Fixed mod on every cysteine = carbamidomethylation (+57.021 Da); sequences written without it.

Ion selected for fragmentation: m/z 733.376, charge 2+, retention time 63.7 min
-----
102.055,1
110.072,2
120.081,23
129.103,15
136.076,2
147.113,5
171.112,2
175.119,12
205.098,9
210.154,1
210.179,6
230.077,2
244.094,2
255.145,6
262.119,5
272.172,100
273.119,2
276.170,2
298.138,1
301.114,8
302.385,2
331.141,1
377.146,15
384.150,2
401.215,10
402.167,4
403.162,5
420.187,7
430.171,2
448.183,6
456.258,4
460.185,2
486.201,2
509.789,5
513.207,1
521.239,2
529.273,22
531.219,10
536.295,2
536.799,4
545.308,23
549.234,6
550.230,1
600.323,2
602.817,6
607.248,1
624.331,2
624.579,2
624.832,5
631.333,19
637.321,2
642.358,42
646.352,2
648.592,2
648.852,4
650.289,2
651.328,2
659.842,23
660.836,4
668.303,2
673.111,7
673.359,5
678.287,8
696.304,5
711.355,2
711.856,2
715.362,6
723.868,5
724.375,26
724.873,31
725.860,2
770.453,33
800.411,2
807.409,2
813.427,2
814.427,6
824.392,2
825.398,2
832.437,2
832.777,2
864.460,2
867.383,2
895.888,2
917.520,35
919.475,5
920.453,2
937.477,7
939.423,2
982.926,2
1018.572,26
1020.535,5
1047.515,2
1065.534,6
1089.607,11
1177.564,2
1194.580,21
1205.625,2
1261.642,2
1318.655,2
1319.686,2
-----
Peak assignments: 175.119 is y1; 272.172 is y2; 401.215 is y3; 529.273 is y4; 642.358 is y5; 770.453 is y6; 917.520 is y7; 1018.572 is y8; 509.789 is y8²⁺; 1089.607 is y9; 545.308 is y9²⁺; 602.817 is y10²⁺; 1261.642 is y11; 631.333 is y11²⁺; 659.842 is y12²⁺; 205.098 is b2; 262.119 is b3; 377.146 is b4; 448.183 is b5; 549.234 is b6; 696.304 is b7; 824.392 is b8; 937.477 is b9; 1065.534 is b10; 1194.580 is b11; 255.145 is y2-NH3; 536.295 is y9-H2O²⁺; 536.799 is y9-NH3²⁺; 651.328 is y12-NH3²⁺; 430.171 is b5-H2O; 531.219 is b6-H2O; 678.287 is b7-H2O; 919.475 is b9-H2O; 920.453 is b9-NH3; 1177.564 is b11-NH3; 637.321 is b12-H2O²⁺; 420.187 is a5; 521.239 is a6; 668.303 is a7; 724.375 is p-H2O²⁺; 230.077 is internal GGD; 244.094 is internal GDA; 276.170 is internal FK; 301.114 is internal GGDA; 102.055 is imm(E); 120.081 is imm(F); 724.873 is p-H2O²⁺ M+1; 825.398 is b8 M+1
Peptide: FGGDATFKLQEPR
Estimated confidence: 0.99
Other contenders: nothing close
Chemical formula: C66H100N18O20
Explained intensity: 80%
Bonds covered: 12 of 12
Protein: Protein FAM83E (FAM83E, Q2M2I3)
Protein positions: 449-461

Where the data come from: Sample origin: Homo sapiens. The sample: material: cultured breast cancer cells; fraction: 01. The protein sample was treated with trypsin for digestion. Fragmentation type: HCD.